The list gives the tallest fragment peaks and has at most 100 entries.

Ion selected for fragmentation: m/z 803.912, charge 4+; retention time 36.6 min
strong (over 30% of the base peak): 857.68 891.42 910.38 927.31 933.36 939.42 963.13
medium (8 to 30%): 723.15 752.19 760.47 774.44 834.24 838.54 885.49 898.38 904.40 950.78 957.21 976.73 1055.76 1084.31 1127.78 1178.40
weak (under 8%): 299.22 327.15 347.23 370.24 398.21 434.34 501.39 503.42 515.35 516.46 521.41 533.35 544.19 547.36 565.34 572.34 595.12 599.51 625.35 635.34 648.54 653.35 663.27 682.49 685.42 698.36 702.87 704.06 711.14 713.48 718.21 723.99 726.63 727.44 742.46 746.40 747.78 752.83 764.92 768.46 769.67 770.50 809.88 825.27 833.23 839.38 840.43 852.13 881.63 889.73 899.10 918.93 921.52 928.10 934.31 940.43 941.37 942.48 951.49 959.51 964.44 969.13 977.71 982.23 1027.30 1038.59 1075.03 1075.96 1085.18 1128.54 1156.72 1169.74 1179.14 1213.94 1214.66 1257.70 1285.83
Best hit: VGGLASGTGSATSGGTVGEQSRPGAQEQLATKPR (confident)
Molecular formula: C131H222N44O50; Share of listed intensity explained: 65%; Order not shown by the fragments: V1-L4, G9-A11, G15-T16, Q20-Q28, T31-R34
Ions assigned: 963.13 -> y30 3+, 939.42 -> y29 3+, 910.38 -> y28 3+, 927.31 -> y17 2+, 857.68 -> y26 3+, 933.36 -> y29-H2O 3+, 891.42 -> y27 3+, 957.21 -> y30-H2O 3+ or y30-NH3 3+, 1084.31 -> y21 2+, 752.19 -> y22 3+, 1127.78 -> y22 2+, 898.38 -> y16 2+, 976.73 -> y18 2+, 1055.76 -> y20 2+, 1178.40 -> y23 2+, 723.15 -> y21 3+, 834.24 -> y15 2+, 572.34 -> y5, 685.42 -> y6, 501.39 -> y4, 398.21 -> b5, 327.15 -> b4

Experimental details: Organisms in this study: Mus musculus and Rattus norvegicus. Conditions of this sample: material: brain membrane fraction; treatment: affinity purification with anti-NXPH3; method: Orbitrap Elite, CID top10. Cleavage enzyme: trypsin. Acquired with CID fragmentation. Low-resolution MS/MS; allow 0.5 m/z on fragment masses.